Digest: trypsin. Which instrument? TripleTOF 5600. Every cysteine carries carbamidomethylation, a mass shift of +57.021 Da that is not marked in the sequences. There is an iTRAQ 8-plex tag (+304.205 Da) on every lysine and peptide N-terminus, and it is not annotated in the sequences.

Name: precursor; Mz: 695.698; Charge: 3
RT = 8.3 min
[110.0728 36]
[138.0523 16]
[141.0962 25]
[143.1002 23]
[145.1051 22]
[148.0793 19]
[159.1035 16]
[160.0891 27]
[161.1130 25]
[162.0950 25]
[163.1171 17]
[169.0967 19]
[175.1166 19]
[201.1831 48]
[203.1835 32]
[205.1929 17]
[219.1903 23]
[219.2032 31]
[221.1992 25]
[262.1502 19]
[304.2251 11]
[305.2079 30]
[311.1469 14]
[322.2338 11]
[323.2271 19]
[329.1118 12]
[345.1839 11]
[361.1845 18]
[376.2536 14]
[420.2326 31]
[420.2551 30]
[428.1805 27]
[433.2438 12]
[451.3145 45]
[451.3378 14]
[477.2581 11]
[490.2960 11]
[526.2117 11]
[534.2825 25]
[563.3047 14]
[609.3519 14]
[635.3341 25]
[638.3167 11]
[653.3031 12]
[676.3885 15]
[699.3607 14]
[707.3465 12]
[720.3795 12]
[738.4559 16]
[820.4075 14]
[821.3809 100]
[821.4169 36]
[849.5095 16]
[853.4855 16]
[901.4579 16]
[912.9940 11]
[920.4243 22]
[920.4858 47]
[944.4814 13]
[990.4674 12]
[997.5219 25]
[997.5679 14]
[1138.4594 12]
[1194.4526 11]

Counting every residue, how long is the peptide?
Residue count: 15.

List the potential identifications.
DNTADVPASGDSSLK 0.99

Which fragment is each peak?
451.31 is y(1), 738.46 is y(4), 853.49 is y(5), 997.52 is y(7), 420.23 is b(1), 534.28 is b(2), 635.33 is b(3), 821.38 is b(5), 305.21 is intact tag

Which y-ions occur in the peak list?
y1, y4, y5 and y7.

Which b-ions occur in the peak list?
b1, b2, b3 and b5.

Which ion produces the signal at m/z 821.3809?
The ion b(5) gives the peak at m/z 821.3809; it corresponds to the first 5 residues (DNTAD), charge 1+.